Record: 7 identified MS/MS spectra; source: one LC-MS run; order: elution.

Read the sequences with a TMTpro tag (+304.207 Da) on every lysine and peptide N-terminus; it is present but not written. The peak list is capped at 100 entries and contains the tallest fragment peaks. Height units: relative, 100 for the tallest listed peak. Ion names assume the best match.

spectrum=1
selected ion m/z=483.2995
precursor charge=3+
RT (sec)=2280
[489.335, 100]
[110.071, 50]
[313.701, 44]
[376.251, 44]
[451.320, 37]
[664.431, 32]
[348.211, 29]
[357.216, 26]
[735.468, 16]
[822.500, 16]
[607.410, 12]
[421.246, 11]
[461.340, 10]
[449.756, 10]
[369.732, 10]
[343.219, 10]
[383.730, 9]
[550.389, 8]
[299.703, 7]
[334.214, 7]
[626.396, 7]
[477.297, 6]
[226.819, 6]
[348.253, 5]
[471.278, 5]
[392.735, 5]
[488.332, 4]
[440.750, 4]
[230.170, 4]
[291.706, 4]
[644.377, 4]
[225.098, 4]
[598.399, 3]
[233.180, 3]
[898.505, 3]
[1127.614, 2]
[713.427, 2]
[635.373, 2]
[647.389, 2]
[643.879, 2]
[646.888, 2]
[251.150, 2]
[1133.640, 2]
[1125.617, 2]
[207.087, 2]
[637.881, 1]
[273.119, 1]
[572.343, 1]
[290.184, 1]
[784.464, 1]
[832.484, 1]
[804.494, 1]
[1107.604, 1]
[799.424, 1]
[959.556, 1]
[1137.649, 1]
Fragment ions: 451.32 is y1 +K | 550.39 is y2 +V | 607.41 is y3 +G | 664.43 is y4 +G | 735.47 is y5 +A | 822.50 is y6 +S | 959.56 is y7 +H | 376.25 is b1 +A | 489.34 is b2 +I | 626.40 is b3 +H | 313.70 is b3 2+ | 713.43 is b4 +S | 357.22 is b4 2+ | 784.46 is b5 +A | 392.74 is b5 2+ | 421.25 is b6 2+ +G | 898.51 is b7 +G | 449.76 is b7 2+ | 804.49 is y6-H2O | 471.28 is y7-H2O 2+ | 348.21 is b4-H2O 2+ | 383.73 is b5-H2O 2+ | 440.75 is b7-H2O 2+ | 348.25 is a1 | 461.34 is a2 | 598.40 is a3 | 477.30 is precursor-H2O 3+ | 207.09 is int HS-H2O | 225.10 is int HS | 251.15 is int IH | 273.12 is int SAGG | 110.07 is immonium H
Leading candidate: AIHSAGGVK
Match confidence: high

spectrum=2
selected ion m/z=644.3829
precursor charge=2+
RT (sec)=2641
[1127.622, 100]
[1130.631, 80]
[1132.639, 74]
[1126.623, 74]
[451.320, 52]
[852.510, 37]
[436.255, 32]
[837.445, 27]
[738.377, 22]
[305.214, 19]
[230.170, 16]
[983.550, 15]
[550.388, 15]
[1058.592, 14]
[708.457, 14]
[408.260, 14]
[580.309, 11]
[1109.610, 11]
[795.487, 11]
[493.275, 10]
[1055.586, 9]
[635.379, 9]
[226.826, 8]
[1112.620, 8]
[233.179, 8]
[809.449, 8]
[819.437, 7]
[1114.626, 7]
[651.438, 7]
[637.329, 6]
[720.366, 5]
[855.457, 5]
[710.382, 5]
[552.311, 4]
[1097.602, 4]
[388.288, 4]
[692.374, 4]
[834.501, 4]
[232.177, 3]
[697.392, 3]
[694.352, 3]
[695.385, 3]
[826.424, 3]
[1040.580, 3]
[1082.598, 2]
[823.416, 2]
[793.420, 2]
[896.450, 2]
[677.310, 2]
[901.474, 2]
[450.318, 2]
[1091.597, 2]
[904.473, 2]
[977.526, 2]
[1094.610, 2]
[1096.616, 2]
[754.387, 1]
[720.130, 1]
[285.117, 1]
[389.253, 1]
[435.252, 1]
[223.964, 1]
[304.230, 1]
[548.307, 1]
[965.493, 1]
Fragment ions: 451.32 is y1 +K | 550.39 is y2 +V | 651.44 is y3 +T | 708.46 is y4 +G | 795.49 is y5 +S | 852.51 is y6 +G | 436.26 is b1 +M | 493.28 is b2 +G | 580.31 is b3 +S | 637.33 is b4 +G | 738.38 is b5 +T | 837.45 is b6 +V | 834.50 is y6-H2O | 720.37 is b5-H2O | 819.44 is b6-H2O | 408.26 is a1 | 552.31 is a3 | 710.38 is a5 | 809.45 is a6 | 635.38 is precursor-H2O 2+ | 305.21 is cleaved tag
Leading candidate: MGSGTVK
Match confidence: high

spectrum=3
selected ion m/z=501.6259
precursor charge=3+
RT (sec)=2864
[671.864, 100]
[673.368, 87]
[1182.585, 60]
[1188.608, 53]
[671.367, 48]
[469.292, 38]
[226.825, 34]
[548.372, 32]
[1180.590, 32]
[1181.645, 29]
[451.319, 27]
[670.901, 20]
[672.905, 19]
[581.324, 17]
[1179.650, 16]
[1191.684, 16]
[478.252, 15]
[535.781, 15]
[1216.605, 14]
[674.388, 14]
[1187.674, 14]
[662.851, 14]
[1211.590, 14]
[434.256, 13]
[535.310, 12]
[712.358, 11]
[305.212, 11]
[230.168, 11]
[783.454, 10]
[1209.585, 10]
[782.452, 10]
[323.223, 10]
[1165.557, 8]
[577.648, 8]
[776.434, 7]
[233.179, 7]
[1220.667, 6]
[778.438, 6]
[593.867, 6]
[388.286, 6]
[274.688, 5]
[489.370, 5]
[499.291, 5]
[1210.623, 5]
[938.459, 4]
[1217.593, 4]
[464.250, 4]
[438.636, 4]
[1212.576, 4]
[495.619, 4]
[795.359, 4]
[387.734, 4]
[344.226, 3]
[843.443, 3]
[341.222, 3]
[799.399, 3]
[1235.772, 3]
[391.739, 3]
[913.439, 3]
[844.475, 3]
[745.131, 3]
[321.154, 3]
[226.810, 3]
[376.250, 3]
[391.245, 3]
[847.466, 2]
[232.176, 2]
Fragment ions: 451.32 is y1 +K | 548.37 is y2 +P | 274.69 is y2 2+ | 535.31 is y6 2+ | 434.26 is b1 +E | 581.32 is b2 +F | 712.36 is b3 +M | 799.40 is b4 +S | 478.25 is b5 2+ +R | 344.23 is y3-NH3 2+ | 495.62 is precursor-H2O 3+ | 305.21 is cleaved tag
Leading candidate: EFMSRPK
Match confidence: high

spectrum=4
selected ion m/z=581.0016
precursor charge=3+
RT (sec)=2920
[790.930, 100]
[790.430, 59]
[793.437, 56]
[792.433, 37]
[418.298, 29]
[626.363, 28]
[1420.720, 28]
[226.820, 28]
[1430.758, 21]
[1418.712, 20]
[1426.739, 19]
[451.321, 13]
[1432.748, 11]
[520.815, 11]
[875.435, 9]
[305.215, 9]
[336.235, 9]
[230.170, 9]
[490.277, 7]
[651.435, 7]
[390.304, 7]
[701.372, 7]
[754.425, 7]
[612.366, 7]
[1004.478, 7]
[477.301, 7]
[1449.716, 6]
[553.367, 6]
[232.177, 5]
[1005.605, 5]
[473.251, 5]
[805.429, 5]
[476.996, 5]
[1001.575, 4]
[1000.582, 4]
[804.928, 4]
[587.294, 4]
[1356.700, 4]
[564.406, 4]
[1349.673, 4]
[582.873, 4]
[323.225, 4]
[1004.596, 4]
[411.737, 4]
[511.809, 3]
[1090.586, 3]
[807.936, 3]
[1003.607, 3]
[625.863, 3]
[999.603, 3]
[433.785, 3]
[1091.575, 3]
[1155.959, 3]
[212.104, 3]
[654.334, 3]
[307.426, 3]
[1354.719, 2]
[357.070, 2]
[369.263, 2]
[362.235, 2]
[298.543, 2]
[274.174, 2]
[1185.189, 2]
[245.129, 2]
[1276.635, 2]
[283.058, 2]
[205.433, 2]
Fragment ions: 490.28 is y4 | 701.37 is y6 +PN | 875.44 is y8 +SS | 1004.48 is y9 +E | 369.26 is b1 2+ +K | 433.79 is b2 2+ +E | 477.30 is b3 2+ +S | 520.82 is b4 2+ +S | 626.36 is b6 2+ +PN | 473.25 is y4-NH3 | 587.29 is y5-NH3 | 511.81 is b4-H2O 2+ | 305.22 is cleaved tag
Leading candidate: KESSPNPFAR
Match confidence: fairly high

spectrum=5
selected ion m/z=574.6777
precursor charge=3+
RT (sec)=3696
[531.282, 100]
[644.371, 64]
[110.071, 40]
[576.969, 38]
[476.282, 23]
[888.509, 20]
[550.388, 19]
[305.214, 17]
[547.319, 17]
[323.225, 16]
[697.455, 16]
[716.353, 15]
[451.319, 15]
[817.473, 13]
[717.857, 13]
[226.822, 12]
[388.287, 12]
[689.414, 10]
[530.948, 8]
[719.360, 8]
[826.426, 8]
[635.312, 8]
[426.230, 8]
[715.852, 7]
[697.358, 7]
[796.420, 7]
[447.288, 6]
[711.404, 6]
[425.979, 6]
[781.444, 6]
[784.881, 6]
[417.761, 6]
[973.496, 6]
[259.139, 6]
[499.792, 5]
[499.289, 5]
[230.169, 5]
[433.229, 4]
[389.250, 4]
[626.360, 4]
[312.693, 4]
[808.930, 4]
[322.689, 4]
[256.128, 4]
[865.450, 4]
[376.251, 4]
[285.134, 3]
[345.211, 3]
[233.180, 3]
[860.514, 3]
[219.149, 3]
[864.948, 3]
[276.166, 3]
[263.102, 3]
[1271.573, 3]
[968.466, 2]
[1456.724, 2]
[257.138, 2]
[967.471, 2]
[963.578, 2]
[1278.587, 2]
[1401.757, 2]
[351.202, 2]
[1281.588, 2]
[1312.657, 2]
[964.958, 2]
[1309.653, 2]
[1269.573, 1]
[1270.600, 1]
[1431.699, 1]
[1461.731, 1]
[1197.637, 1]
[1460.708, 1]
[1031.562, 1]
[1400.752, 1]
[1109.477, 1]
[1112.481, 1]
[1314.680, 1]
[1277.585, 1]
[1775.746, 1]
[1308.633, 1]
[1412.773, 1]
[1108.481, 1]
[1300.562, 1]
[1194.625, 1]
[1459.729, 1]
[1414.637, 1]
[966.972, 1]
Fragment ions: 451.32 is y1 +K | 550.39 is y2 +V | 697.46 is y3 +F | 417.76 is y4 2+ +H | 376.25 is b1 +A | 447.29 is b2 +A | 689.41 is b4 +LE | 817.47 is b6 +AG | 888.51 is b7 +A | 860.51 is a7 | 110.07 is immonium H | 305.21 is cleaved tag
Leading candidate: AALEAGAHFVK
Match confidence: high

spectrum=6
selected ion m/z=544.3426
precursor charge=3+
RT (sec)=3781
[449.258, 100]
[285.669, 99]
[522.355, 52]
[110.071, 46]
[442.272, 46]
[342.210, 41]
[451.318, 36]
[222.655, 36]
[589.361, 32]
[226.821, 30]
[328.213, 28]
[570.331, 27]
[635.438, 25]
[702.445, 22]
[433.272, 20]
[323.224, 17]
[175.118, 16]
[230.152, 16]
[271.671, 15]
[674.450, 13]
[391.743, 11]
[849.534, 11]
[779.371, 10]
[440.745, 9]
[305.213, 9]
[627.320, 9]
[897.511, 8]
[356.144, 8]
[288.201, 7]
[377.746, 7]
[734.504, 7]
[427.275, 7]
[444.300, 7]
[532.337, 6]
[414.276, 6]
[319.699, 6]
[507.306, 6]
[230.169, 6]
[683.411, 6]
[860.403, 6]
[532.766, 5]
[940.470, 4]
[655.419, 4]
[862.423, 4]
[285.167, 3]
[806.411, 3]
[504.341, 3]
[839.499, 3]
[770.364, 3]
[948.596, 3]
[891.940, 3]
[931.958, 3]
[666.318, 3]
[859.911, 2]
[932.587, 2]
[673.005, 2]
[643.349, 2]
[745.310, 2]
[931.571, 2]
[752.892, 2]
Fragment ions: 451.32 is y1 +K | 522.36 is y2 +A | 635.44 is y3 +L | 734.50 is y4 +V | 849.53 is y5 +D | 948.60 is y6 +V | 442.27 is b1 +H | 570.33 is b2 +Q | 285.67 is b2 2+ | 683.41 is b3 +I | 342.21 is b3 2+ | 391.74 is b4 2+ +V | 897.51 is b5 +D | 449.26 is b5 2+ | 504.34 is y2-H2O | 931.57 is y6-NH3 | 440.75 is b5-NH3 2+ | 414.28 is a1 | 655.42 is a3 | 110.07 is immonium H | 305.21 is cleaved tag
Leading candidate: HQIVDVLAK
Match confidence: high

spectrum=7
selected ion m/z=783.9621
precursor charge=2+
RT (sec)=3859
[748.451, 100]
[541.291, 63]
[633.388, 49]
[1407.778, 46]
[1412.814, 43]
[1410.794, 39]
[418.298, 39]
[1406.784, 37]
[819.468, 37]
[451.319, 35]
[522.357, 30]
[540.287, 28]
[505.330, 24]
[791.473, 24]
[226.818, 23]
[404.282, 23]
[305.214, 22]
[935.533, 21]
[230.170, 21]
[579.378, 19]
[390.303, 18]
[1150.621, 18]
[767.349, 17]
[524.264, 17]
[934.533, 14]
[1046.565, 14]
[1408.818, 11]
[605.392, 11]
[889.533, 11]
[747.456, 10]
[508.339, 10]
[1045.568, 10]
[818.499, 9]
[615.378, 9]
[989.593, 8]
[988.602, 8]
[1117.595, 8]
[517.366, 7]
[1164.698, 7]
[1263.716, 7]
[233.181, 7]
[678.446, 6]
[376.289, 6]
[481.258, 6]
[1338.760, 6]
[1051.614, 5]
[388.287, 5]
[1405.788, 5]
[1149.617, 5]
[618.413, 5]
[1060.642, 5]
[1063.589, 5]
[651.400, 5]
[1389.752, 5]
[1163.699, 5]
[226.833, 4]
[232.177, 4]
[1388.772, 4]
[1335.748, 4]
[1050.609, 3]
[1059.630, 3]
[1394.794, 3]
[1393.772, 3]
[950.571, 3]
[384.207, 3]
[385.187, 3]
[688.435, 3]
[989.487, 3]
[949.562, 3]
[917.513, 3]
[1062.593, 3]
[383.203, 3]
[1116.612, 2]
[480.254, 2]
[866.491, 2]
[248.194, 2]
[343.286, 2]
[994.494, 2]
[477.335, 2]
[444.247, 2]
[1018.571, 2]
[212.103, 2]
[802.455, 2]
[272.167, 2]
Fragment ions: 451.32 is y1 +K | 522.36 is y2 +A | 651.40 is y3 +E | 748.45 is y4 +P | 934.53 is y5 +W | 1062.59 is y6 +Q | 1149.62 is y7 +S | 418.30 is b1 +L | 505.33 is b2 +S | 633.39 is b3 +Q | 819.47 is b4 +W | 1045.57 is b6 +PE | 1116.61 is b7 +A | 917.51 is y5-NH3 | 615.38 is b3-H2O | 390.30 is a1 | 477.34 is a2 | 605.39 is a3 | 791.47 is a4 | 305.21 is cleaved tag
Leading candidate: LSQWPEAK
Match confidence: high
Probably co-isolated: VLTEAAVAGK, 2+, precursor 783.99. Ions: 508.34 is y2 | 517.37 is b2 | 579.38 is y3 | 618.41 is b3 | 678.45 is y4 | 747.46 is b4 | 818.50 is b5 | 889.53 is b6 | 949.56 is y7 | 988.60 is b7 | 1050.61 is y8 | 1059.63 is b8 | 1163.70 is y9

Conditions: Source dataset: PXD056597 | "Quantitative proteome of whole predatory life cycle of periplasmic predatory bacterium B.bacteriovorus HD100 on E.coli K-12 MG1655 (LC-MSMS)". Sample species: Bdellovibrio bacteriovorus HD100. Recorded for this sample: strain: HD100 and K-12 MG1655; material: cell pellet; genotype: wild type; medium: Ca/HEPES buffer. Digestion was done with trypsin. For these measurements the instrument was Orbitrap Fusion Lumos.